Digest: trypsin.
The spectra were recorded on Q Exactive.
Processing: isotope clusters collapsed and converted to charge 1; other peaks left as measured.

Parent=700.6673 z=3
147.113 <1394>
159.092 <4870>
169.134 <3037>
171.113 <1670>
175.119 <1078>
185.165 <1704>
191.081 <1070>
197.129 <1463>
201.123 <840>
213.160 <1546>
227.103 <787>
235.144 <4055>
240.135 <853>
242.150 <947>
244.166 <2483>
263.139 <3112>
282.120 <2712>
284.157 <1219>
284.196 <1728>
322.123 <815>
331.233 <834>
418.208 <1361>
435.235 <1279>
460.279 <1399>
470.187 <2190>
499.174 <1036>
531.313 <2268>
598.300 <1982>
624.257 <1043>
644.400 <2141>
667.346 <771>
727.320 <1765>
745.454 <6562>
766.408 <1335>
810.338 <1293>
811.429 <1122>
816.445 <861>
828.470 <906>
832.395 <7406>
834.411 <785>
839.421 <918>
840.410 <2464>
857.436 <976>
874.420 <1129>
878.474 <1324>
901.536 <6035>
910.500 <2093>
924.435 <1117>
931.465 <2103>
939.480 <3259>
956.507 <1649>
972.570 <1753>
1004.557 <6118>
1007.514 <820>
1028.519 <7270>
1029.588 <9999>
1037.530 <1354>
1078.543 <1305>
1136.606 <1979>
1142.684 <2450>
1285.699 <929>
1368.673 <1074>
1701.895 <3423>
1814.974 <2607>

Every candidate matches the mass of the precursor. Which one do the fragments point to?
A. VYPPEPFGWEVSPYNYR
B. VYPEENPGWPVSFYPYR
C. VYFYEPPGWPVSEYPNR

Answer: B, VYPEENPGWPVSFYPYR. Matching the b and y ions to the spectrum gives 2 for A, 8 for B and 2 for C.

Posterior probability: 0.99
Peak assignments:
- imm W, 159.092
- y1, 175.119
- a2, 235.144
- b2, 263.139
- y3-NH3, 418.208
- y3, 435.235
- internal PEEN, 470.187
- y4, 598.300
- y6, 832.395
- y7, 931.465
- y8, 1028.519
- y11, 1368.673